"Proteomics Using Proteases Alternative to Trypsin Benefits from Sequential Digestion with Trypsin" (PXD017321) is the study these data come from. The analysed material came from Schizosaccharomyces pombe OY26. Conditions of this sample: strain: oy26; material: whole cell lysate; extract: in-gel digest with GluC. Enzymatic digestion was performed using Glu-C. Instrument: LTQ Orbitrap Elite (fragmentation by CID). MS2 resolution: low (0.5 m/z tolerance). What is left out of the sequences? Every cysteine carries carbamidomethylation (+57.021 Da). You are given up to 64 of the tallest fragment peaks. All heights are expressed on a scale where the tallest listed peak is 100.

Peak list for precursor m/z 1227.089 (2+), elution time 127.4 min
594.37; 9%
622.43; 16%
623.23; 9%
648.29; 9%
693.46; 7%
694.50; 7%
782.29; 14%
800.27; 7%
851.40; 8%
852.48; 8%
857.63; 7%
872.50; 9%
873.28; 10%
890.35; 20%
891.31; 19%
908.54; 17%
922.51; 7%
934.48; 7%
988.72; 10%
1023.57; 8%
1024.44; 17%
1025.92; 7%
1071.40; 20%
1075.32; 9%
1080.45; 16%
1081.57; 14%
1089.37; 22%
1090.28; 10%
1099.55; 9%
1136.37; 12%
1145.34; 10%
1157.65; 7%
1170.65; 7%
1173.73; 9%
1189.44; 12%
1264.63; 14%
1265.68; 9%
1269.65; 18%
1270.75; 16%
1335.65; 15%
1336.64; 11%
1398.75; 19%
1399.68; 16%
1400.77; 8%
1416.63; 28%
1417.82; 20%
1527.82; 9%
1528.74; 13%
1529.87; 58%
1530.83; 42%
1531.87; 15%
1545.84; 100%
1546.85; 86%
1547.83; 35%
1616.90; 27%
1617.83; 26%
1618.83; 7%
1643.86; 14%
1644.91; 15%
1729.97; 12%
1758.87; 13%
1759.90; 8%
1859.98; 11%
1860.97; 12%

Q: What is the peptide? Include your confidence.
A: SCTTNCLAPLAKVINDTFGIEE
Conf.: almost certain

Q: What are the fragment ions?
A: y_14 1545.84, y_14 isotope 1546.85, b_14 1529.87, b_14 isotope 1530.83, b_13 1416.63, y_15 1616.90, y_15 isotope 1617.83, b_13 isotope 1417.82, b_8-H2O 890.35, b_13-H2O 1398.75, b_8 908.54, b_15 isotope 1644.91, y_12 1335.65, y_11 1264.63, b_15 1643.86, y_14-NH3 1528.74, b_16 1758.87, y_10 1136.37, b_11 1189.44, b_17 isotope 1860.97, y_16 1729.97, y_12 isotope 1336.64, b_17 1859.98, y_11 isotope 1265.68, y_5 594.37, y_14-H2O 1527.82, b_16 isotope 1759.90, b_19-H2O 2+ 1023.57